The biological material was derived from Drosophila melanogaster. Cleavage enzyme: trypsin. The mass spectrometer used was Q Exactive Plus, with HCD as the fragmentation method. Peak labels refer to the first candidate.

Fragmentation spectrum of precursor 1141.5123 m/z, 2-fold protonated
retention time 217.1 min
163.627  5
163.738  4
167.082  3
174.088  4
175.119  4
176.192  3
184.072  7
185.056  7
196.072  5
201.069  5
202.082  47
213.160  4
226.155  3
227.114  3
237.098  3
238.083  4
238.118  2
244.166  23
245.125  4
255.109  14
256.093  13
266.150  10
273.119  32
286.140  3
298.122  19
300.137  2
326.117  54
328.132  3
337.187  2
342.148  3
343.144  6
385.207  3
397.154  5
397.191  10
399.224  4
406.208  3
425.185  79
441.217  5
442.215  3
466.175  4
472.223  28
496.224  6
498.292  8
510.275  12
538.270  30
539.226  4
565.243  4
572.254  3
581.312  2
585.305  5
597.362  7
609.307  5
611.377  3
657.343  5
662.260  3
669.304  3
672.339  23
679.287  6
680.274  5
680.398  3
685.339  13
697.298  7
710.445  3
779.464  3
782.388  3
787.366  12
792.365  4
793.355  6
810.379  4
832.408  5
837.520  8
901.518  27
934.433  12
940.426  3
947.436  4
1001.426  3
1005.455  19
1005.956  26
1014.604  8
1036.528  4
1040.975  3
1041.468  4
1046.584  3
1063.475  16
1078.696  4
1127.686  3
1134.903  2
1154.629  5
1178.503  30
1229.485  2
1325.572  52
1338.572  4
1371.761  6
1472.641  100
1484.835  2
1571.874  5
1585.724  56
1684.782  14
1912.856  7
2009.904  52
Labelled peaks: 244.17 y2 | 472.22 y3 | 585.31 y4 | 672.34 y5 | 787.37 y6 | 934.43 y7 | 1063.48 y8 | 1178.50 y9 | 1325.57 y10 | 1472.64 y11 | 1585.72 y12 | 1684.78 y13 | 1912.86 y14 | 2009.90 y15 | 1005.46 y15^2 | 1040.98 y16^2 | 202.08 b2 | 273.12 b3 | 697.30 b6 | 810.38 b7 | 226.16 y2-H2O | 184.07 b2-H2O | 185.06 b2-NH3 | 255.11 b3-H2O | 256.09 b3-NH3 | 679.29 b6-H2O | 680.27 b6-NH3 | 792.37 b7-H2O | 940.43 b8-NH3 | 174.09 a2 | 245.13 a3 | 669.30 a6 | 782.39 a7 | 213.16 internal VI | 298.12 internal PC[Nethylmaleimide]-CO | 300.14 internal C[Nethylmaleimide]V-CO | 326.12 internal PC[Nethylmaleimide] | 328.13 internal C[Nethylmaleimide]V | 342.15 internal LC[Nethylmaleimide] | 397.15 internal APC[Nethylmaleimide] | 425.19 internal PC[Nethylmaleimide]V | 441.22 internal C[Nethylmaleimide]VI | 496.22 internal APC[Nethylmaleimide]V | 538.27 internal PC[Nethylmaleimide]VI | 685.34 internal PC[Nethylmaleimide]VIF | 832.41 internal PC[Nethylmaleimide]VIFF | 1005.96 y15^2 M+1 | 1041.47 y16^2 M+1
Proposed peptides:
1. NSAPC[Nethylmaleimide]VIFFDEFDSLC[Nethylmaleimide]PK: very high
Chemical formula: C104H148N22O32S2; Calculated monoisotopic mass: 2281.0071 Da; Explained intensity: 78%; Backbone bonds with an ion: 15 of 17; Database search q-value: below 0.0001; Source protein: Smallminded, isoform A (smid, Q9VS62); Precursor neutral mass: 2281.010 Da; Order not fixed by the main ion series: N1-S2, P17-K18